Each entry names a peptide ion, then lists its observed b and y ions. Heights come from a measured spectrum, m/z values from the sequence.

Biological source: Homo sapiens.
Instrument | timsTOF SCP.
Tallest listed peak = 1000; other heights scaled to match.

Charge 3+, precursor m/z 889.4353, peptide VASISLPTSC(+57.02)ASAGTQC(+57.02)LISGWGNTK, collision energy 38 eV
258.1448[381] b3
362.2034[515] y3
371.2289[436] b4
419.2249[1000] y4
458.2609[639] b5
488.2665[594] y9(2+)
571.3450[386] b6
605.3042[203] y5
632.3112[510] y11(2+)
662.3256[441] y6
682.8350[817] y12(2+)
711.3457[560] y13(2+)
746.8643[193] y14(2+)
749.3577[956] y7
769.4454[322] b8
862.4418[257] y8
949.4302[624] y18(2+)
975.5258[391] y9
1016.5081[277] b10
1048.4805[733] y20(2+)
1135.5564[456] y10
1263.6150[257] y11

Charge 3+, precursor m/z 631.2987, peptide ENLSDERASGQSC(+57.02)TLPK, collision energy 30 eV
357.1768[755] b3
458.2973[626] y4
559.2358[426] b5
602.8088[387] y11(2+)
618.3279[161] y5
667.3301[1000] y12(2+)
705.3600[277] y6
724.8436[845] y13(2+)
768.3596[761] y14(2+)
824.9016[516] y15(2+)
833.4186[484] y7
890.4400[516] y8
977.4720[213] y9
1002.4487[239] b9

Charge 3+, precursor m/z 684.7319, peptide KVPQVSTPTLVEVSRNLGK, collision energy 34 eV
228.1707[213] b2
317.2183[482] y3
451.7563[631] y8(2+)
453.2820[496] b4
501.2906[815] y9(2+)
552.3504[390] b5
557.8326[1000] y10(2+)
575.8452[135] b11(2+)
587.3624[404] y5
608.3564[695] y11(2+)
640.3665[787] b12(2+)
656.8828[433] y12(2+)
674.3944[603] y6
740.4301[454] b7
750.9227[695] y14(2+)
773.4628[624] y7
800.4568[624] y15(2+)
864.4861[610] y16(2+)
868.4887[489] b16(2+)
902.5054[354] y8
913.0125[801] y17(2+)
925.0307[958] b17(2+)
938.5306[411] b9
953.5414[603] b18(2+)
1001.5738[354] y9

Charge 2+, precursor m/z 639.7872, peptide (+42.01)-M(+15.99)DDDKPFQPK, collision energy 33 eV
244.1656[1000] y2
305.0802[534] b2
372.2242[521] y3
420.1071[620] b3
519.2925[203] y4
616.3453[626] y5
663.2290[479] b5
744.4403[423] y6
859.4672[405] y7
907.3502[528] b7
974.4942[325] y8
1035.4088[564] b8
1089.5211[546] y9

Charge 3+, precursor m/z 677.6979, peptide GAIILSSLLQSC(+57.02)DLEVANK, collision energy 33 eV
332.1928[425] y3
355.2340[708] b4
431.2613[512] y4
468.3181[858] b5
518.2424[960] y9(2+)
560.3038[693] y5
582.2717[953] y10(2+)
638.8137[716] y11(2+)
642.3821[662] b7
673.3879[646] y6
782.3878[748] y14(2+)
788.4149[1000] y7
948.4455[748] y8
996.6088[87] b10
1035.4775[417] y9
1163.5361[567] y10
1276.6201[386] y11

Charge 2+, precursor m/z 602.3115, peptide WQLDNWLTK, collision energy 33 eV
248.1605[595] y2
361.2445[931] y3
543.2562[621] b4
547.3239[698] y4
661.3668[1000] y5
843.3784[750] b6
1017.5364[604] y8

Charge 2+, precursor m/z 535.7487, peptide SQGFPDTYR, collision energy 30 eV
439.2299[654] y3
554.2569[543] y4
651.3097[679] y5
798.3781[395] y6
855.3995[1000] y7
983.4581[420] y8

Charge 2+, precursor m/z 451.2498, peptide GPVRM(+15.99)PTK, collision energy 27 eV
248.1605[1000] y2
345.2133[985] y3
410.2510[515] b4
557.2864[522] b5
648.3497[709] y5
654.3392[164] b6
747.4182[537] y6
755.3869[172] b7

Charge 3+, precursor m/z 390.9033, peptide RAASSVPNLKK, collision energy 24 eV
275.2078[419] y2
300.1974[704] y5(2+)
386.2146[436] b4
388.2918[363] y3
392.2090[620] b8(2+)
472.2822[441] y9(2+)
473.2467[1000] b5
502.3347[357] y4
572.3151[542] b6
599.3875[458] y5

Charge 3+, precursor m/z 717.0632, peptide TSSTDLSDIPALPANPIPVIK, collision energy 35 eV
359.2653[769] y3
456.3181[880] y4
474.7975[880] y9(2+)
492.1936[722] b5
531.3395[1000] y10(2+)
569.4021[593] y5
605.2777[695] b6
666.4549[926] y6
692.3098[620] b7
780.4978[213] y7
807.3367[639] b8
851.5349[908] y8
920.4207[769] b9
948.5877[296] y9
1088.5106[685] b11
1229.7616[759] y12